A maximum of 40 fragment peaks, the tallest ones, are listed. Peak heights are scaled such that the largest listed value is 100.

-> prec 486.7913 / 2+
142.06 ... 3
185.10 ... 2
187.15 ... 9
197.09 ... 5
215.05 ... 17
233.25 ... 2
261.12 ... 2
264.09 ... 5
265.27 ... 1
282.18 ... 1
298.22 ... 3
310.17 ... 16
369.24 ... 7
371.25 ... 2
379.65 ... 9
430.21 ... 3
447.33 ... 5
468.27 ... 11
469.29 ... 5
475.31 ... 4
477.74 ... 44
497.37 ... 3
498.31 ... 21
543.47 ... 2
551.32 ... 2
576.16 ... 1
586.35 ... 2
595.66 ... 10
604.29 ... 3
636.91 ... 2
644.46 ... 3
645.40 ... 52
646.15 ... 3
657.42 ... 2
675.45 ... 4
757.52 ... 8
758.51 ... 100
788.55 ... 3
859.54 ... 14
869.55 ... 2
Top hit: ITLFEALR[+10.0083] [99%]
Modifications: a heavy SILAC label on R8
Molecular formula: C39[13C]6H75N7[15N]4O12
Calculated monoisotopic mass: 971.5679 Da
Precursor mass error: +0.1 ppm
Matched intensity: 83%
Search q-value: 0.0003
Residues the ladder does not order: none
What each peak is:
185.10  y1
187.15  a2
197.09  b2-H2O
215.05  b2
298.22  y2
310.17  b3-H2O
369.24  y3
379.65  y6^2
430.21  y7^2
447.33  a4
475.31  b4
477.74  parent-H2O^2
498.31  y4
586.35  b5-H2O
604.29  b5
645.40  y5
657.42  b6-H2O
675.45  b6
758.51  y6
788.55  b7
859.54  y7

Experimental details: Taxonomy: Staphylococcus aureus subsp. aureus str. Newman. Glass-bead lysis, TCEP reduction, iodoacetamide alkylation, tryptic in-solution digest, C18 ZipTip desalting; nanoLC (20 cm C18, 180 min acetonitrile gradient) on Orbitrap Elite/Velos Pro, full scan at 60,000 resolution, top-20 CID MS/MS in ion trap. Experimental condition: strain: Newman; material: cells; medium: chemically defined medium without methionine; treatment: methionine addition after methionine deprivation; dose: 10 mM methionine. Protease for the digest: trypsin. Fragment m/z values are accurate only to about 0.5.